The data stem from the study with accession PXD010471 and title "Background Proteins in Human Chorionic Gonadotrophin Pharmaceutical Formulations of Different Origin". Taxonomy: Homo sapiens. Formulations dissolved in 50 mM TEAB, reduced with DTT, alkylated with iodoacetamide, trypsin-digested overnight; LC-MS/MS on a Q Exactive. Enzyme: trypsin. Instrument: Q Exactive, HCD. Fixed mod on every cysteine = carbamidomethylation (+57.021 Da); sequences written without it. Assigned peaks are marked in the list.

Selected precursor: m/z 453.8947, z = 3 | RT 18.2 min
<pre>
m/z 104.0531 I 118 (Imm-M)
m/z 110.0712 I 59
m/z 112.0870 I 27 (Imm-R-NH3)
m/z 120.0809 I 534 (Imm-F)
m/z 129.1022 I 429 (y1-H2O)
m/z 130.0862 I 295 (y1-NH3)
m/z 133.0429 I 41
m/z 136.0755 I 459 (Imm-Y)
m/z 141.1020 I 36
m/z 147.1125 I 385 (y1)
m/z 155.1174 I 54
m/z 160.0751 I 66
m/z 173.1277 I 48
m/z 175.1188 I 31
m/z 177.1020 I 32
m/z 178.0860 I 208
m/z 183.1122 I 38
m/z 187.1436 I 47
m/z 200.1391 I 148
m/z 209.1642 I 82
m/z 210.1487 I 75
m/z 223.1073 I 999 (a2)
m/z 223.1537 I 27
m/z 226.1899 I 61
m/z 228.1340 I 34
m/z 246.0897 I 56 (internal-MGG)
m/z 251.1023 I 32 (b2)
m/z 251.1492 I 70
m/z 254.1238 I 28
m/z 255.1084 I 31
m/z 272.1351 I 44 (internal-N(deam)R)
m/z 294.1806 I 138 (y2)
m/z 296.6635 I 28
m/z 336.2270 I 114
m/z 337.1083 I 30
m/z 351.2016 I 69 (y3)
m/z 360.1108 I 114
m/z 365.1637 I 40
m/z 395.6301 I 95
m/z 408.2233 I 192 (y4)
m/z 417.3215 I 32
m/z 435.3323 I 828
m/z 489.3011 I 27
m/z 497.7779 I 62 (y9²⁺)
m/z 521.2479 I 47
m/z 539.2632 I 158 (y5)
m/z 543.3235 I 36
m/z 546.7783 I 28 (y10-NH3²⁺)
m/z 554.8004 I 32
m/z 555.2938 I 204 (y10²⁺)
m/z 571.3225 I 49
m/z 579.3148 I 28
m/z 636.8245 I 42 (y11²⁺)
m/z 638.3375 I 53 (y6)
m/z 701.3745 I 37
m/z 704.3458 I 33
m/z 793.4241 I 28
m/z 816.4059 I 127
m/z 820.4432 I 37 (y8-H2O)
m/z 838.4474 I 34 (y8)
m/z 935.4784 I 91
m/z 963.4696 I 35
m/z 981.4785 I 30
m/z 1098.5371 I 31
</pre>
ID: SYN(deam)RVTVMGGFK
Est. probability: 99%
Runners-up: none
Formula: C60H94N16O18S
Share of listed intensity explained: 58%
Bond coverage: 10 of 11
Source protein: Glycoprotein hormones alpha chain (CGA, P01215)
Residues: 88-99
Measured neutral mass: 1358.662 Da
Order not fixed by the main ion series: V5-T6